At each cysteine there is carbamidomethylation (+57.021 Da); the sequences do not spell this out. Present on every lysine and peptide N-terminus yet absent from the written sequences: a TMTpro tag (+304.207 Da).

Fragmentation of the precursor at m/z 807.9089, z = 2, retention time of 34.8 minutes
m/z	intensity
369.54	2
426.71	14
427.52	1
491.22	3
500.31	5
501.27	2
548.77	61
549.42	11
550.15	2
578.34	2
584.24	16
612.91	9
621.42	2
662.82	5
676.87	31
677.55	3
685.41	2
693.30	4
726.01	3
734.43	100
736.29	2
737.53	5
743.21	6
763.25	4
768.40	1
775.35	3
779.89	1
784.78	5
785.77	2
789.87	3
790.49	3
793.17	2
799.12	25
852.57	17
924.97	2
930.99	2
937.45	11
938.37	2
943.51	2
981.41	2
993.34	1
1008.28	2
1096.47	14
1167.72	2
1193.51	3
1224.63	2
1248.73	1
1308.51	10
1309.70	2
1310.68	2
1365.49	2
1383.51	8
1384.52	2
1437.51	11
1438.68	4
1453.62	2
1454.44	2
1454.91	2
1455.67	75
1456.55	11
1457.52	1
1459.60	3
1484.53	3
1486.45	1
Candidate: KDEDAGQDE
Certainty: 0.99
Other candidates: -
Modified residues: only the fixed ones; Elemental formula: C54[13C]14H109N13[15N]4O27; Error: +0.2 ppm; Intensity explained: 53%; Backbone bonds with an ion: 7 of 8; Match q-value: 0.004; Precursor neutral mass: 1613.803 Da
Fragment annotation: 763.25: y7; 737.53: b1; 852.57: b2; 1096.47: b4; 548.77: b4^2; 1167.72: b5; 584.24: b5^2; 1224.63: b6; 612.91: b6^2; 676.87: b7^2; 734.43: b8^2; 799.12: parent-18^2

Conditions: Organism: Mus musculus. Conditions of this sample: material: retina; mixed conditions: nine mouse strains at 4, 12 and 18 months, both sexes, plus pooled carrier channel. enzyme=trypsin. Spectra from Orbitrap Eclipse, fragmentation method CID. The fragment scans are low resolution (about ±0.5 m/z).